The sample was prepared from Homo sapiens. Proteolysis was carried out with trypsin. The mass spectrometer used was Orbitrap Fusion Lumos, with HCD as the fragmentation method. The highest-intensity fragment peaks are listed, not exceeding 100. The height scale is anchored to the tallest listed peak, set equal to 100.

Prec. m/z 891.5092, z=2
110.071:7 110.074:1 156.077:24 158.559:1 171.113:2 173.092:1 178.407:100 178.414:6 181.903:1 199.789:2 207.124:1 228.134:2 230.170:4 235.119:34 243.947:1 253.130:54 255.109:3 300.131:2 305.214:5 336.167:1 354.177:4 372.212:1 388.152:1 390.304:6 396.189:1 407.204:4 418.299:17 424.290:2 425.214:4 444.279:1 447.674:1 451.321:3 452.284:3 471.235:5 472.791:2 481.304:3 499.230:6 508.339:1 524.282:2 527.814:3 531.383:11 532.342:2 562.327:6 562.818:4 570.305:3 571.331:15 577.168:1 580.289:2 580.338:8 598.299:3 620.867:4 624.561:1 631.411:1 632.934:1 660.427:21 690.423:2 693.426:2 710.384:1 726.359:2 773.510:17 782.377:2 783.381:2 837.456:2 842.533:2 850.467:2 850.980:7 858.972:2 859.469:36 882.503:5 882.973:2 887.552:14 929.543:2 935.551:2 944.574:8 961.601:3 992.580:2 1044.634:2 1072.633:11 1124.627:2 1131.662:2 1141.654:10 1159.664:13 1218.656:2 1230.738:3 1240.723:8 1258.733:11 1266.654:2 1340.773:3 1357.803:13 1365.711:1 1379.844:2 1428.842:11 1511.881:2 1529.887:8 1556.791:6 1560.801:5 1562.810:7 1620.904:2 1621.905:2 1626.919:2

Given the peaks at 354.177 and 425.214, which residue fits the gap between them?
With a residue mass of 71.037, alanine (A) matches the gap of 71.037.

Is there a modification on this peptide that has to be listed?
Yes, the peptide has a TMTpro tag on the N-terminus.

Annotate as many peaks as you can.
[(156.077, "y1+ +H"), (253.130, "y2+ +P"), (354.177, "y3+ +T"), (425.214, "y4+ +A"), (524.282, "y5+ +V"), (710.384, "y7+ +SV"), (418.299, "b1+ +(+304.21)-I"), (531.383, "b2+ +I"), (660.427, "b3+ +E"), (773.510, "b4+ +I"), (887.552, "b5+ +N"), (944.574, "b6+ +G"), (1072.633, "b7+ +Q"), (1159.664, "b8+ +S"), (1258.733, "b9+ +V"), (1357.803, "b10+ +V"), (1428.842, "b11+ +A"), (1529.887, "b12+ +T"), (235.119, "y2-H2O+"), (336.167, "y3-H2O+"), (407.204, "y4-H2O+"), (1141.654, "b8-H2O+"), (1240.723, "b9-H2O+"), (1340.773, "b10-NH3+"), (1511.881, "b12-H2O+"), (390.304, "a1+"), (1044.634, "a7+"), (1230.738, "a9+"), (882.503, "p-H2O++"), (171.113, "internal VA"), (173.092, "internal AT"), (228.134, "internal IN"), (300.131, "internal NGQ"), (110.071, "H immonium"), (305.214, "cleaved tag")]

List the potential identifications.
(+304.21)-IIEINGQSVVATPH (prob. 99%)

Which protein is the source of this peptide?
Amyloid-beta A4 precursor protein-binding family A member 1 (APBA1, Q02410), residues 788 to 801; number of other genes with the same peptide: 1.

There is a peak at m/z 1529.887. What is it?
The m/z 1529.887 peak is b12+, meaning the first 12 residues (IIEINGQSVVAT), charge 1+.

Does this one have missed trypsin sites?
No missed sites.